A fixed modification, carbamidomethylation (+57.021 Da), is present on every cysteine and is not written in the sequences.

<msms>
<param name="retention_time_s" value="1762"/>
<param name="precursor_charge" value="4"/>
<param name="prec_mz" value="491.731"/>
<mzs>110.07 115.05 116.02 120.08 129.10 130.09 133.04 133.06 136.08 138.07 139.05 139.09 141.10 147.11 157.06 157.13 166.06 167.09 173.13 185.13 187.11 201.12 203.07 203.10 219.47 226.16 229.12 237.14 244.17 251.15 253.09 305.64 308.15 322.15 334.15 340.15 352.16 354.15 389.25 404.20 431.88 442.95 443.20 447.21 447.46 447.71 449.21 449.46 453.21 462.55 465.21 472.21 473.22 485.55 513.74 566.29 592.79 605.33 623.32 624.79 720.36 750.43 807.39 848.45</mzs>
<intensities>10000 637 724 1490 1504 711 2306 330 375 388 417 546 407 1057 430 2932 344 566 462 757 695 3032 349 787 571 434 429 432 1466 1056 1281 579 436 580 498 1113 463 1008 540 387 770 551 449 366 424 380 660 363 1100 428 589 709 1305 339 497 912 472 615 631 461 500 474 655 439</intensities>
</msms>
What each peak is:
y1 +K 147.11
y2 +K[GG] 389.25
y4 +DT 605.33
y5 +D 720.36
y6 +S 807.39
y6 2+ 404.20
b2 +AI 185.13
y1-H2O 129.10
y1-NH3 130.09
a2 157.13
int HSID 453.21
imm. H 110.07
imm. C(cam) 133.04
Ranking:
1. AILHSIDCCSSDDTK[GG]K (highly likely)
Modified residues: a diglycine remnant of ubiquitin on K15
Cleavages seen: 6 of 15
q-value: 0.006
Observed mass: 1962.895 Da
Order not shown by the fragments: A1-I2, L3-S10, D13-T14

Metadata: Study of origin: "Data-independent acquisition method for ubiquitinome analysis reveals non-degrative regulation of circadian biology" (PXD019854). Origin (species): Homo sapiens. Recorded for this sample: strain: U2OS; material: cells; treatment: MG132 (proteasome inhibitor); dose: 10 µM; time: 4 h; medium: DMEM with 10% fetal bovine serum; extract: diGly (K-ε-GG) antibody enrichment; fraction: pool P2. The proteins were cleaved with trypsin. Fragmentation was carried out by HCD, with Q Exactive as the instrument.